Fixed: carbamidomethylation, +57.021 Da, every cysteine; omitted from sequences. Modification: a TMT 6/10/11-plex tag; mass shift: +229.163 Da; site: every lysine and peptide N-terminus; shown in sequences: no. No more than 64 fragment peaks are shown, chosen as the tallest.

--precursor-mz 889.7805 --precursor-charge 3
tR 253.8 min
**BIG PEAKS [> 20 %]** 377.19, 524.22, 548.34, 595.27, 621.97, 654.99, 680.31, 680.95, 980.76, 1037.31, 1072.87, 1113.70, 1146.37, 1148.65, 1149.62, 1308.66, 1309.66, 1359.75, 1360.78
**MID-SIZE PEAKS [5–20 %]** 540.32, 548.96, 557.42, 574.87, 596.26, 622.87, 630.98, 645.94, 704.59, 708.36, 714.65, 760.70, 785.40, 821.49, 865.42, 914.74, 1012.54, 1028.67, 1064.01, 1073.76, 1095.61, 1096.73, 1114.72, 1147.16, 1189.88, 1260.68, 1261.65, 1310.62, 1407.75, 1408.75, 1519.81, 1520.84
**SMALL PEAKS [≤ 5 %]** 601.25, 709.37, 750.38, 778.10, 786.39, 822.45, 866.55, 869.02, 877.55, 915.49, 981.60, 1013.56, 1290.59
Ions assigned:
377.19  y3 +SDR
524.22  y4 +F
595.27  y5 +A
708.36  y6 +I
821.49  y7 +I
1148.65  y10 +PTE
574.87  y10++
1308.66  y11 +C
654.99  y11++
1407.75  y12 +V
704.59  y12++
778.10  y13++ +F
540.32  b2 +FY
750.38  b4 +PL
865.42  b5 +D
1012.54  b6 +F
1113.70  b7 +T
557.42  b7++
1260.68  b8 +F
630.98  b8++
1359.75  b9 +V
1519.81  b10 +C
760.70  b10++
980.76  b14++
1037.31  b15++ +I
1072.87  b16++ +A
1189.88  b18++ +FS
1290.59  y11-H2O
645.94  y11-H2O++
1095.61  b7-H2O
1146.37  y19++ or b17++
596.26  y5 isotope
709.37  y6 isotope
822.45  y7 isotope
866.55  b5 isotope
1013.56  b6 isotope
1096.73  b7-H2O isotope
1114.72  b7 isotope
1149.62  y10 isotope
1261.65  b8 isotope
1309.66  y11 isotope
1360.78  b9 isotope
1408.75  y12 isotope
1520.84  b10 isotope
Call: FYPLDFTFVCPTEIIAFSDR
Chance of being right: 99%
Other contenders: none found
Calculated mass: 2666.3294 Da; Cleavages seen: 14 of 19; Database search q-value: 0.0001; Taxon: Rattus norvegicus; Precursor neutral mass: 2666.320 Da

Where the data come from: In terms of species, the sample is from Rattus norvegicus. Recorded for this sample: strain: Han Wistar (RjHan:WI); time: 12 weeks on diet; diet: CDAA and CSAA animals mixed in one TMT plex. Digestion protease: trypsin. Precursors were fragmented using CID; instrument: Orbitrap Fusion Lumos. Low-resolution MS/MS; allow 0.5 m/z on fragment masses.